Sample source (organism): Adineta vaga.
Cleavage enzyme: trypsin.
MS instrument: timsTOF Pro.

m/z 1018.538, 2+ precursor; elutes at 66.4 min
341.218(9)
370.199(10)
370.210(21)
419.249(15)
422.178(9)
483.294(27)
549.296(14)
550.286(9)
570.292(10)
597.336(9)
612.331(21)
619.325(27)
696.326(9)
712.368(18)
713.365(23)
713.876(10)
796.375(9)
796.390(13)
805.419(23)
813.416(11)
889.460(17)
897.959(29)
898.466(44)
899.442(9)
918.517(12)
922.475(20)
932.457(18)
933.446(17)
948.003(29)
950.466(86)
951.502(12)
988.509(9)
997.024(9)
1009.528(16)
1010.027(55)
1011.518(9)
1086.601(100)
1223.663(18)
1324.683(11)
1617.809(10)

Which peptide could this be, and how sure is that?
1. AAVQLNDTHPALSVAELMR (99%)

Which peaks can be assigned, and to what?
y3 419.249
y5 619.325
y7 805.419
y8 918.517
y10 1086.601
y11 1223.663
y11^2+ 612.331
y12 1324.683
y16^2+ 897.959
b4 370.210
b5 483.294
b6 597.336
b7 712.368
b8 813.416
b9 950.466
b16 1617.809
y16-NH3^2+ 889.460
b8-NH3 796.390
b9-H2O 932.457
b9-NH3 933.446
b18-H2O^2+ 922.475
precursor-H2O^2+ 1009.528
precursor-NH3^2+ 1010.027
int(VQL) 341.218
y16^2+ M+1 898.466

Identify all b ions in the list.
b4, b5, b6, b7, b8, b9 and b16.

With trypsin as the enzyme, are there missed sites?
The peptide contains none.